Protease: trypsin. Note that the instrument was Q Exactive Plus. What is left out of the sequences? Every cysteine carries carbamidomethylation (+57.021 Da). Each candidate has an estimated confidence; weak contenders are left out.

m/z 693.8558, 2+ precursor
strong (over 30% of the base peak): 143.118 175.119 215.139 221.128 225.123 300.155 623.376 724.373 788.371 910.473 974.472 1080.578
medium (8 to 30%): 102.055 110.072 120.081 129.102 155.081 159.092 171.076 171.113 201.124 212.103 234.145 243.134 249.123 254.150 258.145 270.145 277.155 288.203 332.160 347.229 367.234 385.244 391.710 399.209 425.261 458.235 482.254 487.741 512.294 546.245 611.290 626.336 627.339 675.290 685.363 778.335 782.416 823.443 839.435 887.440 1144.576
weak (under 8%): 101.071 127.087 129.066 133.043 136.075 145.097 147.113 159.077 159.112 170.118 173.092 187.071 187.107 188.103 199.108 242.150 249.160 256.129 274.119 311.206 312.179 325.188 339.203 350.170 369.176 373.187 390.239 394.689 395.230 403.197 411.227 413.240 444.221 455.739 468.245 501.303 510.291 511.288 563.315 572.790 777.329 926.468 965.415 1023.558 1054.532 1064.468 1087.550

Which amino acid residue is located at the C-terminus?
Arginine (R)

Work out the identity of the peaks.
102.055 a1, 110.072 Imm-H, 175.119 y1, 215.139 a2, 225.123 b2-H2O, 243.134 b2, 258.145 internal GIS, 300.155 b3, 312.179 y2, 385.244 a4, 394.689 y6++, 395.230 b4-H2O, 399.209 y3, 413.240 b4, 444.221 y7++, 455.739 y8-CH4SO++, 487.741 y8++, 546.245 y4, 572.790 y10++, 611.290 y5-CH4SO, 675.290 y5, 724.373 y6-CH4SO, 788.371 y6, 823.443 y7-CH4SO, 887.440 y7, 910.473 y8-CH4SO, 974.472 y8, 1023.558 y9-CH4SO, 1080.578 y10-CH4SO, 1087.550 y9, 1144.576 y10

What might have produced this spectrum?
- EIGISVLEM(ox)SHR, very strong

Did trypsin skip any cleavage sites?
No missed cleavages.

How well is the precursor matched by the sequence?
We calculate m/z 693.8559, so the error is -0.2 ppm.